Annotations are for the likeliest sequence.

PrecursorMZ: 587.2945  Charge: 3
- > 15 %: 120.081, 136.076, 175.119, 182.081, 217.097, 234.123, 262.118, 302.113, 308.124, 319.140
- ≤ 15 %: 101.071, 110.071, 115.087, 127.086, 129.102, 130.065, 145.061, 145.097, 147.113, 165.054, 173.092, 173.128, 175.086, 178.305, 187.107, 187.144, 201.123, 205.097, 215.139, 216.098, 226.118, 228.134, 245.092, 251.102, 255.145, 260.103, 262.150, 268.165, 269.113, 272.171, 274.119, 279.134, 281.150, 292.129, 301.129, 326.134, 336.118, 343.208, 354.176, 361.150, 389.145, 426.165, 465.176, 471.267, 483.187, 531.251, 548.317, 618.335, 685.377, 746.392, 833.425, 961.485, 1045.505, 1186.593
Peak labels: 101.071 (imm. Q); 120.081 (imm. F); 145.097 (a2); 173.092 (b2); 175.119 (y1); 255.145 (y2-NH3); 268.165 (b3-H2O); 272.171 (y2); 343.208 (y3); 471.267 (y4); 618.335 (y5); 746.392 (y6); 833.425 (y7); 961.485 (y8); 1186.593 (y10)
Peptide call: ATISSNPQQSQFQAPR (0.99)
Mods: none; Theoretical neutral mass: 1758.8649 Da; Error: -1.8 ppm; Intensity explained: 20%; Backbone bonds with an ion: 10 of 15; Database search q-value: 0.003; Protein match: Uncharacterized protein (O3P69_016774, A0AAW0SZG3); Residues: 110-125; Organism: Scylla paramamosain; Precursor neutral mass: 1758.862 Da

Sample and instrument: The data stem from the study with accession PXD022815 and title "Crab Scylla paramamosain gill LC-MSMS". The sample was prepared from Scylla paramamosain. Digest: trypsin. The instrument was Orbitrap Fusion Lumos, and the fragmentation method was HCD.